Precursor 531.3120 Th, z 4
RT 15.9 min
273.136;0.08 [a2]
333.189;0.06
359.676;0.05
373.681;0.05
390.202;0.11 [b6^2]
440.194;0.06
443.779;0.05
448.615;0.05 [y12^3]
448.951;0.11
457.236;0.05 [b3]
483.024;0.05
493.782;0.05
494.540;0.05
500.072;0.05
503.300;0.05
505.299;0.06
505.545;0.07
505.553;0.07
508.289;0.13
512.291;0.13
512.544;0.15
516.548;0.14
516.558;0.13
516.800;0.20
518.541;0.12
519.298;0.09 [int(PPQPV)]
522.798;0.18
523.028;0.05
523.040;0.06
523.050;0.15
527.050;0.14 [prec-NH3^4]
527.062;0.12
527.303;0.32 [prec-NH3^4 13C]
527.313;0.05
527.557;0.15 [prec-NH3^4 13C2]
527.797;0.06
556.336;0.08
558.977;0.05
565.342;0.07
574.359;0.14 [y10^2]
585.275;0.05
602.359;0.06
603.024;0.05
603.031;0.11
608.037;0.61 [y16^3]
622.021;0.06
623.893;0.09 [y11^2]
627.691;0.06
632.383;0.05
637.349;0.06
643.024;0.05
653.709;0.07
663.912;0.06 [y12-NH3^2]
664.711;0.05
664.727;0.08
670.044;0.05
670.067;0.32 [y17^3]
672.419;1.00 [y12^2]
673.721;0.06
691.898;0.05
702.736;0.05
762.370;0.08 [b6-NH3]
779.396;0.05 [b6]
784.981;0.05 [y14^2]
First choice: NWRPPQPVKGRVVRASFK 90%
PTMs: none; Formula: C97H156N32O22; Precursor error: +5.5 ppm; Intensity explained: 48%; Bond coverage: 7 of 17; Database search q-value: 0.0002; Source protein: Carbonic anhydrase 3 (Ca3, P16015); Position in protein: 243-260

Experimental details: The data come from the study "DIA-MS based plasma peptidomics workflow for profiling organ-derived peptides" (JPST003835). Organism(s): Mus musculus. The study builds a DIA-MS peptidomics workflow for mouse plasma, using organ-derived peptides to make empirical spectral libraries. Peptide extracts from plasma and eleven organs were acquired by DDA and DIA, used to build libraries, and then applied to plasma DIA data. Sample details: material: liver; extract: endogenous peptide extract. Prep note: protease digestion skipped. Mass spectrometer: timsTOF HT.